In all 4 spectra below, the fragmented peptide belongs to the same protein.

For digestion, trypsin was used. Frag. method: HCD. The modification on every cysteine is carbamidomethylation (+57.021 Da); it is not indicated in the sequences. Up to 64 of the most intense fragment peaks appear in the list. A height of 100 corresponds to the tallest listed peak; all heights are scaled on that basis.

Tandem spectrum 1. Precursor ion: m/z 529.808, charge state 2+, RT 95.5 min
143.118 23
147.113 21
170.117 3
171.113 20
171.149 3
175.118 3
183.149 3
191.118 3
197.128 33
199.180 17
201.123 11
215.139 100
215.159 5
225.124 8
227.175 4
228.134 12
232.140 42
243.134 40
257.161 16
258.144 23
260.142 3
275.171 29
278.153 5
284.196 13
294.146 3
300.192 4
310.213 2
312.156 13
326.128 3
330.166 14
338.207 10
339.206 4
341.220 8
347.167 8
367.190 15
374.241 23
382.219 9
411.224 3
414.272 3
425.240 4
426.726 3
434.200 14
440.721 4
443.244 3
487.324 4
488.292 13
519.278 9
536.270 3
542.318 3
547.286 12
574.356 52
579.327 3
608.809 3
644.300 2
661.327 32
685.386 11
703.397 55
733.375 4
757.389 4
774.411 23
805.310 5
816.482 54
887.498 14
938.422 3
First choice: EILESLVQK
Confidence: 0.99
Identified fragments:
147.113: y1
199.180: int IL-CO
201.123: int SL
215.139: a2
225.124: b2-H2O
227.175: int IL
228.134: int VQ
243.134: b2
257.161: y2-H2O
258.144: y2-NH3
275.171: y2
300.192: int SLV
312.156: int LES-H2O
330.166: int LES
338.207: b3-H2O
341.220: int LVQ
374.241: y3
487.324: y4
574.356: y5
703.397: y6
816.482: y7

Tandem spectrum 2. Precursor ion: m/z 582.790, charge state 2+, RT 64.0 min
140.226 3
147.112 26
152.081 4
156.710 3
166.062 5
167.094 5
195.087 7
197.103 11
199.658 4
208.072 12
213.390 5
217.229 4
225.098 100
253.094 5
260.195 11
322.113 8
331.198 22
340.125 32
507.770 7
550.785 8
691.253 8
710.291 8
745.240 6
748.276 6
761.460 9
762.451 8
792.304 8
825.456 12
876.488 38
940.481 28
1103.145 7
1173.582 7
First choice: SHDFGM[+15.9949]TLLK
Confidence: 0.99
Identified fragments:
147.112: y1
197.103: a2
225.098: b2
253.094: int HD
260.195: y2
322.113: b3-H2O
340.125: b3
691.253: b6
761.460: y7-CH4SO
792.304: b7
825.456: y7
876.488: y8-CH4SO
940.481: y8

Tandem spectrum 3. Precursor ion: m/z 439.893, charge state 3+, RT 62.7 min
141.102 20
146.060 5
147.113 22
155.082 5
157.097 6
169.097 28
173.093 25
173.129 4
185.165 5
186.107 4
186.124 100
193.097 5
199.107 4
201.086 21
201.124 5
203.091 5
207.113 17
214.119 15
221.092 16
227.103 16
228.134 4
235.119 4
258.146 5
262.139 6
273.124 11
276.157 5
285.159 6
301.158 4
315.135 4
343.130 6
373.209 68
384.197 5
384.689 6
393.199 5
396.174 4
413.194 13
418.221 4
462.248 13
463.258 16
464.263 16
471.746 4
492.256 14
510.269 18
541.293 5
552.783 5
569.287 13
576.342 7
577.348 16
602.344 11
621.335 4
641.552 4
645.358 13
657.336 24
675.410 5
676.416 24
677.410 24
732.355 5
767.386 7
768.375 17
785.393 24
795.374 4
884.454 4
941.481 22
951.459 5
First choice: NVYGVQFHPEK
Confidence: 0.99
Identified fragments:
147.113: y1
157.097: int GV
186.124: a2
193.097: int YG-CO
199.107: int PE-CO
214.119: b2
221.092: int YG
227.103: int PE
228.134: int VQ
235.119: int HP
258.146: y2-H2O
276.157: y2
373.209: y3
384.197: y6-H2O 2+
384.689: y6-NH3 2+
393.199: y6 2+
413.194: int QFH
462.248: y8-H2O 2+
492.256: y4-H2O
510.269: y4
552.783: y9 2+
657.336: y5
767.386: y6-H2O
768.375: y6-NH3
785.393: y6
884.454: y7
941.481: y8

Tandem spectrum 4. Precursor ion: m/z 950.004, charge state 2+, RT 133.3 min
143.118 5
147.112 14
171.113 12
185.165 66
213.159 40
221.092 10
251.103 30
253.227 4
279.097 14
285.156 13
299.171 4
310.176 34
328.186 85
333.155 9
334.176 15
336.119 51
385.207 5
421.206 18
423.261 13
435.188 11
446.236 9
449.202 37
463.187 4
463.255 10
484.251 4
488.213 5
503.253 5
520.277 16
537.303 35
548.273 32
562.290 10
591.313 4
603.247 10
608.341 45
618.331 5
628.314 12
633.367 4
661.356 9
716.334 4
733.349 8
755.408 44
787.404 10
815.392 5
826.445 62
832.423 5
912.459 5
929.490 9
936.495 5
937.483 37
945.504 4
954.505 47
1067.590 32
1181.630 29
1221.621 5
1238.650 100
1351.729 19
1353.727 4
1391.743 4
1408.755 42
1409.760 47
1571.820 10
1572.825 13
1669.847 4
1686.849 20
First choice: IVDYGLGNIQAFANLYK
Confidence: 0.99
Identified fragments:
143.118: int GL-CO
147.112: y1
171.113: int GL
185.165: a2
213.159: b2
221.092: int YG
251.103: int DY-CO
279.097: int DY
285.156: int LGN
299.171: int ANL
310.176: y2
328.186: b3
333.155: int FAN
334.176: int YGL
336.119: int DYG
423.261: y3
435.188: int VDYG
446.236: int FANL
449.202: int DYGL
520.277: y4-NH3
537.303: y4
548.273: b5
591.313: y10 2+
608.341: y5
661.356: b6
755.408: y6
815.392: b8-NH3
826.445: y7
832.423: b8
937.483: y8-NH3
945.504: b9
954.505: y8
1067.590: y9
1181.630: y10
1221.621: y11-NH3
1238.650: y11
1351.729: y12
1391.743: y13-NH3
1408.755: y13
1409.760: y13 isotope
1571.820: y14
1572.825: y14 isotope
1686.849: y15

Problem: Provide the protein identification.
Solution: Imidazole glycerol phosphate synthase subunit HisH (hisH, P60597, Bdellovibrio bacteriovorus).

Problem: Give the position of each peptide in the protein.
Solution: IVDYGLGNIQAFANLYK (4-20), EILESLVQK (63-71), NVYGVQFHPEK (179-189), SHDFGMTLLK (190-199).

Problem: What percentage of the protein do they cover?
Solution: 47/204 residues (23%).